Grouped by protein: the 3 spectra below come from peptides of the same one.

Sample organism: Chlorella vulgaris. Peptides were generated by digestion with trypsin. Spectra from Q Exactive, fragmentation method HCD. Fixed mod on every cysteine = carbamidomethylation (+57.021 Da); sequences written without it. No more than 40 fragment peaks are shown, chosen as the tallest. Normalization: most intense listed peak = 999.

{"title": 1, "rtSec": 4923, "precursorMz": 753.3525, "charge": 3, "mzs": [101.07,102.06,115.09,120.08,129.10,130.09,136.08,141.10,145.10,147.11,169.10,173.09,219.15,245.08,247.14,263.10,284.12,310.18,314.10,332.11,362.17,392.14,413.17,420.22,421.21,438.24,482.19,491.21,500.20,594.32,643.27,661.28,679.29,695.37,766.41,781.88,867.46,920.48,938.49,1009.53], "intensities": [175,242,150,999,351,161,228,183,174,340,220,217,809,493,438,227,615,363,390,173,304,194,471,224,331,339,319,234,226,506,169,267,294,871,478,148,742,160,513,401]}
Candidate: VFDESTPADESAAATATGVQYK
Match confidence: high, 99%
Peak labels:
y1 +K	147.11
y2 +Y	310.18
y3 +Q	438.24
y5 +GV	594.32
y6 +T	695.37
y7 +A	766.41
y8 +T	867.46
y9 +A	938.49
y10 +A	1009.53
b2 +VF	247.14
b3 +D	362.17
b4 +E	491.21
b6 +ST	679.29
y1-H2O	129.10
y1-NH3	130.09
y3-H2O	420.22
y3-NH3	421.21
y9-H2O	920.48
b6-H2O	661.28
a2	219.15
int(PA-CO)	141.10
int(AT-CO)	145.10
int(PA)	169.10
int(AT)	173.09
int(DE)	245.08
int(FD)	263.10
int(PAD)	284.12
int(DES-H2O)	314.10
int(DES)	332.11
int(FDE)	392.14
int(PADE)	413.17
int(PADES)	500.20
imm(Q)	101.07
imm(E)	102.06
imm(F)	120.08
imm(Y)	136.08

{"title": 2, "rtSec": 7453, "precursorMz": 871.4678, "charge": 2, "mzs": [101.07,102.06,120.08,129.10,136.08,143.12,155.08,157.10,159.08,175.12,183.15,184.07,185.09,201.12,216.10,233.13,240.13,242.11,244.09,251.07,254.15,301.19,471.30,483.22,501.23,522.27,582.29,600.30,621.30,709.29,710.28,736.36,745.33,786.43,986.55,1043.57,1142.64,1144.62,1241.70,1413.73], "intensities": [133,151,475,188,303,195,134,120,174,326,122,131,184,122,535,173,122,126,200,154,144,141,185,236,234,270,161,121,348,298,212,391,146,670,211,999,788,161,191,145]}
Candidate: TGGLGDVVGSLPIAMAQR
Match confidence: high, 99%
Peak labels:
y1 +R	175.12
y7	786.43
y9 +SL	986.55
y10 +G	1043.57
y11 +V	1142.64
y12 +V	1241.70
b2 +TG	159.08
b3 +G	216.10
b6 +LGD	501.23
b7 +V	600.30
b6-H2O	483.22
b7-H2O	582.29
int(VG-CO)	129.10
int(VG)	157.10
int(SL)	201.12
imm(Q)	101.07

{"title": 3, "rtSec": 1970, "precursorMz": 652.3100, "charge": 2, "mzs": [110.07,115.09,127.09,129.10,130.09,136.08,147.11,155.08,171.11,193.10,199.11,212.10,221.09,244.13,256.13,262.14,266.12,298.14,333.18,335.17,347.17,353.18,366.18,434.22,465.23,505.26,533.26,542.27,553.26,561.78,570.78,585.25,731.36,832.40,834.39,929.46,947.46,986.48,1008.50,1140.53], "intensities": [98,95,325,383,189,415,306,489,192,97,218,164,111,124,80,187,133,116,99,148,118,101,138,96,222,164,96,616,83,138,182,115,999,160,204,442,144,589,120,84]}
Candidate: YGPGPTPEATADK
Match confidence: high, 99%
Peak labels:
y1 +K	147.11
y2 +D	262.14
y3 +A	333.18
y4 +T	434.22
y5 +A	505.26
y7 +PE	731.36
y7++	366.18
y8 +T	832.40
y9 +P	929.46
y9++	465.23
y10 +G	986.48
y11++ +P	542.27
y12++ +G	570.78
b2 +YG	221.09
y1-H2O	129.10
y1-NH3	130.09
y2-H2O	244.13
y11-H2O++	533.26
y12-H2O++	561.78
a2	193.10
int(GP-CO)	127.09
int(GP)	155.08
int(PT-CO)	171.11
int(PT)	199.11
int(GPG)	212.10
int(GPT)	256.13
int(PEA)	298.14
int(PGPT)	353.18
int(PEATAD)	585.25
imm(Y)	136.08

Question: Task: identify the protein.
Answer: Starch synthase, chloroplastic/amyloplastic (D9Q98_001920, A0A9D4TWM7).

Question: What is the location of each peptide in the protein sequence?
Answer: TGGLGDVVGSLPIAMAQR (87-104), VFDESTPADESAAATATGVQYK (276-297), YGPGPTPEATADK (579-591).

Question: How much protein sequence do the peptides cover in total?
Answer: They account for 53 of the protein's 601 residues (9%).